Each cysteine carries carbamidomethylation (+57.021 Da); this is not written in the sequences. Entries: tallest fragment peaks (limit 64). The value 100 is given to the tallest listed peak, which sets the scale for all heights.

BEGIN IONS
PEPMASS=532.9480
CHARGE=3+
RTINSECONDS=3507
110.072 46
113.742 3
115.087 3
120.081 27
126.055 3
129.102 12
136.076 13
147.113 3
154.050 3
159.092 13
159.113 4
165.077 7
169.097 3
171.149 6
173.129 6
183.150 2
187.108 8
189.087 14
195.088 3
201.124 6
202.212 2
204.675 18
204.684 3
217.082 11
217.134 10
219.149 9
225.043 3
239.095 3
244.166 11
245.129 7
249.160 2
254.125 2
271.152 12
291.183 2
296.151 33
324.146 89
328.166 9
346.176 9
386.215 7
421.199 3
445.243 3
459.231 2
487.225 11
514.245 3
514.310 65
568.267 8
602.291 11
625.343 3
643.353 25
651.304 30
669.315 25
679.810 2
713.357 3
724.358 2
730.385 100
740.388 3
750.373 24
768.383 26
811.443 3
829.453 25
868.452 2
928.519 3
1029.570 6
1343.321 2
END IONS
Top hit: HWPFTVVSEGGRPK
Confidence: confident
PTMs: none; Calculated mass: 1595.8209 Da; Mass error: +0.8 ppm; Intensity explained: 84%; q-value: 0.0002; Observed mass: 1595.822 Da; Order not shown by the fragments: H1-W2, G10-R12
Ions assigned: y1 +K 147.113, y2 +P 244.166, y5 +GGR 514.310, y6 +E 643.353, y7 +S 730.385, y8 +V 829.453, y9 +V 928.519, y10 +T 1029.570, b2 +HW 324.146, b3 +P 421.199, b4 +F 568.267, b5 +T 669.315, b6 +V 768.383, y1-H2O 129.102, y6-H2O 625.343, y7-NH3 713.357, y8-H2O 811.443, b5-H2O 651.304, b6-H2O 750.373, a2 296.151, a6 740.388, internal-VS-CO 159.113, internal-VS-H2O 169.097, internal-TV-CO 173.129, internal-VS 187.108, internal-SE-CO 189.087, internal-TV 201.124, internal-SE 217.082, internal-PF-CO 217.134, internal-PF 245.129, internal-GGR 271.152, internal-PFT-H2O 328.166, internal-PFT 346.176, internal-PFTV 445.243, H immonium 110.072, F immonium 120.081, W immonium 159.092

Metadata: Enzymatic digestion was performed using trypsin. Instrument = Q Exactive.